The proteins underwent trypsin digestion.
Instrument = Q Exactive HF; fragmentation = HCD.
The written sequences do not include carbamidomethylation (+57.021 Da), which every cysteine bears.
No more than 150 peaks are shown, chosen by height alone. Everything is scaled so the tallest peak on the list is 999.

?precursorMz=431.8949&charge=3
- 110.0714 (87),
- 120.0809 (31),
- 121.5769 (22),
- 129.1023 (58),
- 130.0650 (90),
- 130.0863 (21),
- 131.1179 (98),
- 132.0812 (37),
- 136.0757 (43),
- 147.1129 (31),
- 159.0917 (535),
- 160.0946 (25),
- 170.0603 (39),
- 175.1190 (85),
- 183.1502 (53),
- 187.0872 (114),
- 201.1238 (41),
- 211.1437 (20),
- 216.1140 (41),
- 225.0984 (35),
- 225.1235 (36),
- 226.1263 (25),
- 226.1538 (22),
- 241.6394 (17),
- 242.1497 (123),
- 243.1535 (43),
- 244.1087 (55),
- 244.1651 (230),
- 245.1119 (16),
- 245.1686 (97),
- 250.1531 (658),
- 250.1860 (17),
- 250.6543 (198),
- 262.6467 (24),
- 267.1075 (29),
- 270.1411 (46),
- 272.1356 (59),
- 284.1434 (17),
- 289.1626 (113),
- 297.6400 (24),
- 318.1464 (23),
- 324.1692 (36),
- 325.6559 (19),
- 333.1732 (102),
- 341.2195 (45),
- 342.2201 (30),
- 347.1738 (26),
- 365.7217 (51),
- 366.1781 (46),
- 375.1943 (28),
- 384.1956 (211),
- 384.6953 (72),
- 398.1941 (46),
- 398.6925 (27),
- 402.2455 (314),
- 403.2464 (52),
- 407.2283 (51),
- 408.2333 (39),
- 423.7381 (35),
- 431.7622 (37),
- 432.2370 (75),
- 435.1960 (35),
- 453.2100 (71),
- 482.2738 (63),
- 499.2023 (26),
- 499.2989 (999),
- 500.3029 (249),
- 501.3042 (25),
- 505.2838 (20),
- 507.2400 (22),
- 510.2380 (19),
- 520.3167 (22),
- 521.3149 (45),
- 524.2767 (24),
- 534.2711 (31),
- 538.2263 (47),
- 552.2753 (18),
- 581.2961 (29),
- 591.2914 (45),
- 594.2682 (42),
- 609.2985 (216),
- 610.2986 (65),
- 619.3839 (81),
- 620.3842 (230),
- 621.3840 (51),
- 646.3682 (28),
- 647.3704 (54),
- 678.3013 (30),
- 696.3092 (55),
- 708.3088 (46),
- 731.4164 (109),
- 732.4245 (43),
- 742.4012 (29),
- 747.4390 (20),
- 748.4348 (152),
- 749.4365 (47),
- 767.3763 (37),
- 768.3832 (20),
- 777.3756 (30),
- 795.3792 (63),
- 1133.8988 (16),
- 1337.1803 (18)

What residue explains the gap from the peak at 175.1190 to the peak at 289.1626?
Peak-to-peak difference 114.0436; matches asparagine (N), residue mass 114.0429.

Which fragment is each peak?
- 499.2989: y4
- 250.1531: y4²⁺
- 159.0917: immonium W
- 402.2455: y3
- 500.3029: y4 13C
- 609.2985: b6
- 250.6543: y4²⁺ 13C
- 289.1626: y2
- 110.0714: immonium H
- 175.1190: y1
- 453.2100: b4
- 610.2986: b6 13C
- 795.3792: b7
- 482.2738: y4-NH3
- 272.1356: y2-NH3
- 244.1087: internal GW
- 183.1502: internal PL-CO
- 403.2464: y3 13C
- 398.1941: b7²⁺
- 366.1781: b3
- 591.2914: b6-H2O
- 216.1140: internal GW-CO
- 201.1238: a2
- 324.1692: internal HSV
- 435.1960: b4-H2O
- 225.0984: internal HS
- 534.2711: b5-H2O
- 777.3756: b7-H2O
- 742.4012: y6
- 267.1075: internal EH
- 398.6925: b7²⁺ 13C
- 160.0946: immonium W 13C
- 501.3042: y4 13C2
- 524.2767: y9-H2O²⁺
- 211.1437: internal PL
- 552.2753: b5
- 241.6394: y4-NH3²⁺
- 245.1119: internal GW 13C

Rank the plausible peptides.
{"VEHSVGWPLNR": "secure, 99%"}
Looks chimeric with: IQVLYPK, 2+, precursor 430.77. Ions: y1 147.1129, b2 242.1497, y2 244.1651, b3 341.2195, y3 407.2283, y4 520.3167, y5 619.3839, y6 747.4390